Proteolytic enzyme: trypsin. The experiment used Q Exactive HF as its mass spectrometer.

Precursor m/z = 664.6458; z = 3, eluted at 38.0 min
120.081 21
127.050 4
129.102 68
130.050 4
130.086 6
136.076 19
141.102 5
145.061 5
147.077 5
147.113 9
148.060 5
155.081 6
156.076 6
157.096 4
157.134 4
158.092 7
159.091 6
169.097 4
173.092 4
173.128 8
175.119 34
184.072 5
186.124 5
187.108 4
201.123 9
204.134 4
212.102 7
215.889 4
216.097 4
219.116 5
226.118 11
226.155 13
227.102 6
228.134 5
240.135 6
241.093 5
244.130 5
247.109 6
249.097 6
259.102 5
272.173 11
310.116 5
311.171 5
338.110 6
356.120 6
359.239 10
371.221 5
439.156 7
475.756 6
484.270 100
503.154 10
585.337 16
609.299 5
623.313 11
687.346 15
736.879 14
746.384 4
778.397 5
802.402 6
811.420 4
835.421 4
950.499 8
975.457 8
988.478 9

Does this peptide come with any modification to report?
Yes, it has oxidation on M6.

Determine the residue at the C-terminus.
Residue: arginine (R).

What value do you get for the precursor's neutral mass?
1990.916 Da [(m/z − 1.00728) × 3].

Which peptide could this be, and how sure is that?
GGSGNM(+15.99)VQYDPERPEIAR
Posterior probability: 99%

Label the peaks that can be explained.
127.050 is GS-18 internal | 136.076 is imm. Y | 145.061 is GS internal | 158.092 is y1-17 | 175.119 is y1 | 184.072 is b3-18 | 219.116 is M(+15.99)V-28 internal | 227.102 is PE internal | 228.134 is VQ internal | 241.093 is b4-18 | 247.109 is M(+15.99)V internal | 259.102 is b4 | 356.120 is b5-17 | 359.239 is y3 | 371.221 is y6^2+ | 475.756 is y8-17^2+ | 484.270 is y8^2+ | 503.154 is b6-17 | 585.337 is y5 | 609.299 is PERPE internal | 623.313 is y10^2+ | 687.346 is y11^2+ | 736.879 is y12^2+ | 950.499 is y8-17

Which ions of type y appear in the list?
y1, y3, y5, y6, y8, y10, y11 and y12.